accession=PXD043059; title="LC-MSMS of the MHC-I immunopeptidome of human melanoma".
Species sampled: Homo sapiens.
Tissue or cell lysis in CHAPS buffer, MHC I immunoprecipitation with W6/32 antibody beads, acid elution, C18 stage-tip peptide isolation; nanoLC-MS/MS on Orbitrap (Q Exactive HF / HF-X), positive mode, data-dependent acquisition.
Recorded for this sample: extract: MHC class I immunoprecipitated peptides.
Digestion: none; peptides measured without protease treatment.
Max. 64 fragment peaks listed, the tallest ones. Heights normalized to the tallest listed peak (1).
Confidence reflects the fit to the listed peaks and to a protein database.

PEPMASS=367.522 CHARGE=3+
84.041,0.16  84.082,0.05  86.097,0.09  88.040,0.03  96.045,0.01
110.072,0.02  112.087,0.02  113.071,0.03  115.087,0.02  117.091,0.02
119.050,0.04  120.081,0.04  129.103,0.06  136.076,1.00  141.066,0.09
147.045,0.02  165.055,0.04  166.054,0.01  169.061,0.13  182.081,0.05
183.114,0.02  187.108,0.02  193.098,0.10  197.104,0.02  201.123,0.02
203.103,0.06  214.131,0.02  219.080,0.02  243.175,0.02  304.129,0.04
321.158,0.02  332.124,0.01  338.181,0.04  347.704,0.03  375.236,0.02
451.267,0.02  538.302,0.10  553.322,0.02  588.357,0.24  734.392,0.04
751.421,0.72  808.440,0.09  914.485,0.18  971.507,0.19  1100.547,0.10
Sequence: EGYGRSLRY - high
PTMs: none
Molecular formula: C48H73N15O15
Theoretical neutral mass: 1099.5411 Da
Share of listed intensity explained: 69%
Backbone bonds with an ion: 8 of 8
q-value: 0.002
Precursor neutral mass: 1099.544 Da
Stretches of unproven order: none
Peak assignments:
m/z 136.076: imm Y
m/z 751.421: y6
m/z 971.507: y8
m/z 914.485: y7
m/z 169.061: b2-H2O
m/z 538.302: y4
m/z 1100.547: prec
m/z 86.097: imm L/I
m/z 182.081: y1
m/z 734.392: y6-NH3
m/z 338.181: y2
m/z 347.704: y5++
m/z 321.158: y2-NH3
m/z 112.087: imm R-NH3
m/z 214.131: int. GR
m/z 451.267: y3
m/z 183.114: int. SL-H2O
m/z 201.123: int. SL
m/z 332.124: b3-H2O